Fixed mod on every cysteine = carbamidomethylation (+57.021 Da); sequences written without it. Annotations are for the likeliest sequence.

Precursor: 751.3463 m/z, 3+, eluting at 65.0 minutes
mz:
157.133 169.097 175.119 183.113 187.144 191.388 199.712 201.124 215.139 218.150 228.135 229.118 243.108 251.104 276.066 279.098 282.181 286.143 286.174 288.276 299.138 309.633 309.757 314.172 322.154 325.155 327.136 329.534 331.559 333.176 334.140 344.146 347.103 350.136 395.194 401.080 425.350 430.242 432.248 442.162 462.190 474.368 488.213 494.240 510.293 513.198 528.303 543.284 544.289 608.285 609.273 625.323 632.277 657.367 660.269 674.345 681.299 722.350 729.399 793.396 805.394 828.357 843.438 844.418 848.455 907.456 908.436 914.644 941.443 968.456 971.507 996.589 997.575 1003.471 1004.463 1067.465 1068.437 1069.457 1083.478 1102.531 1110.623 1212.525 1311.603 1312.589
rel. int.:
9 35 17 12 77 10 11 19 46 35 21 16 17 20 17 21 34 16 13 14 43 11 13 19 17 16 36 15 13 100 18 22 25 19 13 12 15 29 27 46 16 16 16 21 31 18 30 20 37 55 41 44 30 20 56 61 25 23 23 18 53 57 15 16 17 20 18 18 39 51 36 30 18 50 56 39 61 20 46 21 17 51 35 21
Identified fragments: y2 (218.15); y3 (333.18); y4 (432.25); y6 (674.35); y7 (805.39); y8 (968.46); y9 (1083.48); y10 (1212.53); y11 (1311.60); b2 (327.14); b3 (442.16); b4 (513.20); b5 (660.27); b7 (828.36); b8 (941.44); y2-NH3 (201.12); y5-NH3 (543.28); a2 (299.14); a5 (632.28); internal-PAI (282.18); internal-VN[Deamidated]A (286.14); internal-DAF (334.14); internal-VED (344.15); internal-YDA (350.14); internal-PAIVE (510.29); internal-PAIVED (625.32)
Likeliest peptide: YYDAFPAIVEDYMNQVN[Deamidated]AK, 0.99
Calculated monoisotopic mass: 2251.0143 Da
Mass error: +1.2 ppm
Intensity explained: 42%
Bonds covered: 14 of 18
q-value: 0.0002
Source protein: Pyruvate:ferredoxin oxidoreductase (nifJ, B0MBA7)
Precursor neutral mass: 2251.017 Da

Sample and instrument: Species listed for the study: Anaerostipes caccae and Pseudoramibacter alactolyticus. The sample: material: cells; time: mid-exponential phase. Proteolysis: trypsin. Instrument: Q Exactive, HCD.